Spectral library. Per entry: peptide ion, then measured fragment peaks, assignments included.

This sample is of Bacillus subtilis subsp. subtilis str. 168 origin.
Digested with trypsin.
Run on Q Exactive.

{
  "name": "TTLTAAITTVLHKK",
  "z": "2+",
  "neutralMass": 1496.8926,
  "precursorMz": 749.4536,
  "productMz": [101.071, 110.072, 120.081, 129.103, 130.087, 130.097, 136.076, 138.091, 143.119, 147.113, 157.097, 171.113, 173.093, 175.107, 185.092, 185.165, 186.089, 187.144, 197.129, 200.139, 201.124, 203.103, 205.099, 212.064, 215.140, 228.135, 244.129, 266.161, 268.167, 275.208, 286.177, 298.177, 316.187, 339.165, 357.217, 369.212, 379.244, 399.167, 399.222, 412.267, 417.233, 452.252, 470.262, 523.285, 525.354, 541.293, 559.307, 624.410, 639.401, 648.409, 654.383, 680.405, 725.463, 736.435, 740.448, 826.517, 864.528, 935.567, 939.600, 1010.638, 1081.672, 1182.720, 1295.800, 1497.902],
  "int": [42, 150, 112, 306, 254, 42, 139, 35, 45, 173, 70, 59, 72, 280, 403, 39, 42, 90, 72, 109, 53, 576, 47, 128, 250, 64, 125, 155, 115, 133, 46, 683, 130, 82, 52, 38, 66, 40, 164, 419, 145, 157, 164, 141, 207, 214, 131, 85, 37, 190, 53, 45, 145, 41, 85, 719, 64, 56, 598, 795, 743, 1000, 153, 398],
  "annotation": ["", "imm(H)", "", "y1-H2O+", "y1-NH3+", "", "", "", "", "y1+", "", "", "internal TA", "a2+", "b2-H2O+", "", "", "internal TL-CO", "internal TL-H2O", "", "internal TV", "b2+", "", "", "internal TL", "", "internal TAA", "internal HK", "internal LTA-H2O", "y2+", "internal LTA", "b3-H2O+", "b3+", "", "", "", "internal LHK", "", "b4-H2O+", "y3+", "b4+", "", "b5-H2O+", "", "y4+", "b6-H2O+", "b6+", "", "y12-H2O++", "y12++", "b7-H2O+", "", "y6+", "", "parent-H2O++", "y7+", "", "", "y8+", "y9+", "y10+", "y11+", "y12+", "parent+"]
}
Posterior probability: 0.99

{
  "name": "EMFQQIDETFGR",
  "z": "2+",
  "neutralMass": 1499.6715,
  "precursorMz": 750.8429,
  "productMz": [101.071, 102.055, 104.053, 120.081, 129.103, 136.076, 147.113, 165.102, 167.082, 173.129, 175.119, 183.148, 185.092, 187.145, 197.131, 211.012, 213.468, 213.492, 215.140, 232.141, 233.096, 240.099, 243.080, 257.124, 259.109, 261.090, 276.134, 278.130, 284.160, 304.850, 379.209, 387.166, 390.151, 397.248, 404.194, 407.180, 480.258, 518.208, 536.087, 609.298, 646.150, 689.306, 724.326, 837.409, 874.458, 947.451, 948.436, 965.469, 968.365, 973.529, 1076.499, 1086.625, 1093.528, 1240.585, 1433.787],
  "int": [74, 30, 29, 1000, 37, 63, 55, 212, 151, 46, 68, 37, 234, 127, 33, 189, 30, 32, 58, 113, 372, 67, 37, 97, 60, 314, 305, 30, 34, 32, 97, 38, 104, 35, 58, 59, 150, 63, 30, 243, 52, 53, 534, 469, 70, 53, 170, 527, 33, 55, 131, 35, 246, 183, 39],
  "annotation": ["imm(Q)", "a1+", "imm(M)", "imm(F)", "", "", "", "", "", "", "y1+", "", "", "", "", "", "", "", "", "y2+", "a2+", "", "b2-H2O+", "internal QQ", "", "b2+", "internal FQ", "", "", "", "y3+", "", "b3-H2O+", "", "internal FQQ", "", "y4+", "b4-H2O+", "", "y5+", "", "", "y6+", "y7+", "", "y8-H2O+", "y8-NH3+", "y8+", "", "", "y9-NH3+", "", "y9+", "y10+", ""]
}
Posterior probability: 0.99